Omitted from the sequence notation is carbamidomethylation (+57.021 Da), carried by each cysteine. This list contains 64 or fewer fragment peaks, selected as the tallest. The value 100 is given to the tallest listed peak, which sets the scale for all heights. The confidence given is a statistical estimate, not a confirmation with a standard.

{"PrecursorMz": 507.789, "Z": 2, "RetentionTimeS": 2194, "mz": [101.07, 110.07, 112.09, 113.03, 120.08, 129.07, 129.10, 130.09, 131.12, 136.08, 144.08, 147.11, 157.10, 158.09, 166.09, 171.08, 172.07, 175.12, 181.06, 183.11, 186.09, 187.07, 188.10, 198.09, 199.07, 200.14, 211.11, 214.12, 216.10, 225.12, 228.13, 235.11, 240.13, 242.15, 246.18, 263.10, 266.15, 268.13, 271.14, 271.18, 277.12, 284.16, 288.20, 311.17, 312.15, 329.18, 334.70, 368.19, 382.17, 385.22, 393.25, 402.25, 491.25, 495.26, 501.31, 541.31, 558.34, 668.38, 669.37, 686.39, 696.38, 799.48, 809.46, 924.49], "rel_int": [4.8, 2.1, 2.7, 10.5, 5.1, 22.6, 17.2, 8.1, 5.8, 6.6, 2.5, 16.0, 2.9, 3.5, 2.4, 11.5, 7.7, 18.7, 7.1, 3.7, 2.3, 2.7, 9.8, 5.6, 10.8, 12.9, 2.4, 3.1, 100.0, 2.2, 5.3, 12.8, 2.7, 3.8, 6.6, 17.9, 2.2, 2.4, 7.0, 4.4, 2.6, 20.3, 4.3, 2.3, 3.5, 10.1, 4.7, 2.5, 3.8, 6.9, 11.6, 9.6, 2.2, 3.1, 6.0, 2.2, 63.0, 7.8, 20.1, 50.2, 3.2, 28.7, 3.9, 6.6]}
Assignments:
101.07  imm(Q)
112.09  imm(R-NH3)
129.10  internal GV-CO
157.10  internal GV
158.09  y(1)-NH3
175.12  y(1)
186.09  internal QG
188.10  a(2)
198.09  b(2)-H2O
199.07  b(2)-NH3
200.14  internal NI-CO
214.12  internal VN
216.10  b(2)
228.13  internal NI
242.15  internal IQ
271.14  internal GVN
271.18  y(2)-NH3
288.20  y(2)
311.17  b(3)-H2O
312.15  b(3)-NH3
329.18  b(3)
385.22  y(3)-NH3
402.25  y(3)
501.31  y(4)
541.31  y(5)-NH3
558.34  y(5)
669.37  y(6)-NH3
686.39  y(6)
799.48  y(7)
Best match: TNIQGVNLR, 99%
Modified residues: none; Formula: C42H75N15O14; Monoisotopic mass: 1013.5618 Da; Explained intensity: 64%; Backbone bonds with an ion: 7 of 8; Source protein: C4a anaphylatoxin (LOC100059239, A0A9L0R7H5); Residues whose order the peaks leave open: T1-N2

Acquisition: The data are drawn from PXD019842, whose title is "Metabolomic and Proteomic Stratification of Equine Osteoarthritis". Sample origin: Equus caballus. Sample details: material: synovial fluid; extract: ProteoMiner depleted. The enzyme used for digestion was trypsin. Mass spectrometer used: Q Exactive.